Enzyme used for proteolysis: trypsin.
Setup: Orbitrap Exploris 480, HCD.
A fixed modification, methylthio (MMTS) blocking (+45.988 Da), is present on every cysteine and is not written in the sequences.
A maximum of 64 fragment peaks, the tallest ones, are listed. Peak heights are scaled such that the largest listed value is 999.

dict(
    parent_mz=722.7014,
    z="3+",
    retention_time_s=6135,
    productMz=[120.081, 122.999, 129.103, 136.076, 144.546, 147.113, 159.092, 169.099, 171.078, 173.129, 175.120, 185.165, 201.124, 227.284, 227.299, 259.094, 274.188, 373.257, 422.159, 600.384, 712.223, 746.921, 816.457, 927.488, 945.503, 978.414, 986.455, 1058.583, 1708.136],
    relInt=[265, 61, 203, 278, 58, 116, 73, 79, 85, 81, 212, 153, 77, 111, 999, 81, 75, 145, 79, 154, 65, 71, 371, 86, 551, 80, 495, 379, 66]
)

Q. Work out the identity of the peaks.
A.
175.120: y1 +R
274.188: y2 +V
373.257: y3 +V
600.384: y5 +NL
816.457: y7 +SE
945.503: y8 +E
1058.583: y9 +L
259.094: b2 +EE
422.159: b3 +Y
927.488: y8-H2O
978.414: b9-NH3
173.129: int SI-CO
201.124: int SI
136.076: imm(Y)

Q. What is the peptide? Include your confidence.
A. EEYINSATSILESENLVVR (confidence 99%)